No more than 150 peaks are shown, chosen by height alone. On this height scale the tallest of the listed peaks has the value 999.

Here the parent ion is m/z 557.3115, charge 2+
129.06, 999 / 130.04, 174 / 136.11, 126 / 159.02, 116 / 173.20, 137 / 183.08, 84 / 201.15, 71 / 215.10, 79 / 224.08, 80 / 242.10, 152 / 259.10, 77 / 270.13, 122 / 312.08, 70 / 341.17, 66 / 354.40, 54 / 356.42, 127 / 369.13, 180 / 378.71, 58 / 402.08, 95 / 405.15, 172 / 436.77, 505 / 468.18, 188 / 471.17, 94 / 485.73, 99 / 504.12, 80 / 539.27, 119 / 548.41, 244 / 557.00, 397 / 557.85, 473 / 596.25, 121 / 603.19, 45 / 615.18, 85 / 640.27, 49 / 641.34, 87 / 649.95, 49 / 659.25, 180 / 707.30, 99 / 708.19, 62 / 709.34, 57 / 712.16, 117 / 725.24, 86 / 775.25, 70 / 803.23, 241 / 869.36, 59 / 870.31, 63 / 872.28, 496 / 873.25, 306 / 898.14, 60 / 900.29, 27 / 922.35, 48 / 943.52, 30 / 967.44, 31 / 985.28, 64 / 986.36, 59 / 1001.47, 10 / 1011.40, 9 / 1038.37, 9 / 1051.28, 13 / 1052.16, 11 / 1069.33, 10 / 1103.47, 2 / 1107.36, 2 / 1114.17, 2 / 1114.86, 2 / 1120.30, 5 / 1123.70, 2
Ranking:
  KLPGDVVKEE | very strong, 99%
PTMs: none
Elemental formula: C49H84N12O17
Intensity explained: 29%
Cleavages seen: 6 of 9
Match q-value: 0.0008
Protein's organism: Xenopus laevis
Fragment ions:
405.15  y3
504.12  y4
603.19  y5
775.25  y7
872.28  y8
436.77  y8++
985.28  y9
242.10  b2
259.10  y2-H2O
967.44  y9-H2O
224.08  b2-H2O
548.41  precursor-H2O++
873.25  y8 isotope

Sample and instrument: The sample material stems from Xenopus laevis. Enzymatic digestion was performed using trypsin. Measured on Orbitrap Fusion (HCD). Expect fragment mass errors of up to 0.5 m/z.